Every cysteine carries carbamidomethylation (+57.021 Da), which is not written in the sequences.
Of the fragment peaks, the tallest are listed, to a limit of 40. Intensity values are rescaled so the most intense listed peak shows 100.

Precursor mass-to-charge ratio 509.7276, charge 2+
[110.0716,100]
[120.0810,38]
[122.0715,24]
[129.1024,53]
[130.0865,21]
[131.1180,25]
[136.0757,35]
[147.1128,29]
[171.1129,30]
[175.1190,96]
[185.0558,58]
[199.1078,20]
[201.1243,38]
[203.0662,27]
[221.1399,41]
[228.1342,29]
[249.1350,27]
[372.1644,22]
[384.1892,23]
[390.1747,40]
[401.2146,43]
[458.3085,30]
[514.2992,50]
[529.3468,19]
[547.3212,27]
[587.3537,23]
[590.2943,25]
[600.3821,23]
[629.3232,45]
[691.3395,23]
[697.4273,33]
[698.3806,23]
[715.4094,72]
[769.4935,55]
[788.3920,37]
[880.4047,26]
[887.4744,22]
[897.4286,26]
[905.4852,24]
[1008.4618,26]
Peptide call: DDPTSLHSF
Assignment confidence: 85%
Competing matches: none of these 15%
Theoretical neutral mass: 1017.4403 Da | Explained intensity: 22% | Bonds covered: 4 of 8 | Cleavage: one end was not made by the enzyme
Ion assignments:
ion	m/z
imm H	110.0716
imm F	120.0810
a(2)	203.0662
y(3)-18	372.1644
y(3)	390.1747
y(5)	590.2943
y(6)	691.3395
y(7)	788.3920

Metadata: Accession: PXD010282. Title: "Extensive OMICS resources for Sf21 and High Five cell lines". Species in the dataset: Spodoptera frugiperda and Trichoplusia ni. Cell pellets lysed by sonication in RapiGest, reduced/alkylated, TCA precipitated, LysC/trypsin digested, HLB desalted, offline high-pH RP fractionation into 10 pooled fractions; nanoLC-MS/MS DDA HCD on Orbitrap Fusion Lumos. Sample details: strain: Sf21; material: cells; extract: tryptic peptides, high pH reversed-phase prefractionated; method: MaxQuant Andromeda peak list, HCD FTMS. Digest: trypsin. The software merged each recognised isotope cluster into one peak at charge 1.